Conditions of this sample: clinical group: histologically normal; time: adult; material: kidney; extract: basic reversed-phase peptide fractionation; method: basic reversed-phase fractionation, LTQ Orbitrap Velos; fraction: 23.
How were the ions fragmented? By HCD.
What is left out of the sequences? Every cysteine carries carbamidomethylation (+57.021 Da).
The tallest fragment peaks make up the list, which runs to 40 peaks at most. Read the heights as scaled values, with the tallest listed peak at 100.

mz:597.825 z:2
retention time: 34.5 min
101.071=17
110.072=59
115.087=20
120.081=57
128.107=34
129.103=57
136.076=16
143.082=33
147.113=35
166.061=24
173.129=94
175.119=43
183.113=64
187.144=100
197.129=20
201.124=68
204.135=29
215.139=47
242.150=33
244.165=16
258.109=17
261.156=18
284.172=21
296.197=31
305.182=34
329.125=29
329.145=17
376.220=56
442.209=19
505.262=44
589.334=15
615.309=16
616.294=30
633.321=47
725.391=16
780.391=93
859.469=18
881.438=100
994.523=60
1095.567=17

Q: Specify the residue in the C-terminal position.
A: K, lysine.

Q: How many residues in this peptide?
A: Length: 11 residues.

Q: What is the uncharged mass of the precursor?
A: 1193.635 Da, calculated as (m/z − 1.00728) × 2.

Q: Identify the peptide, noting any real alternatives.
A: VTLTFQEATGK
Assignment confidence: high

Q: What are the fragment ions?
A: y1 147.113, y2 204.135, y3 305.182, y4 376.220, y5 505.262, y6 633.321, y7 780.391, y8 881.438, y9 994.523, y10 1095.567, b2 201.124, y1-H2O 129.103, y6-H2O 615.309, y6-NH3 616.294, b2-H2O 183.113, b3-H2O 296.197, a2 173.129, int(TL-CO) 187.144, int(TL-H2O) 197.129, int(TL) 215.139, int(QE) 258.109, int(QEA) 329.145, Imm-Q 101.071, Imm-F 120.081

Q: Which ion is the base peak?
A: At m/z 881.438 the ion is y8, which denotes the last 8 residues (TFQEATGK), charge 1+.

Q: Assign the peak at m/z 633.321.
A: Ion: y6. m/z: 633.321. Corresponds to the last 6 residues (QEATGK), charge 1+.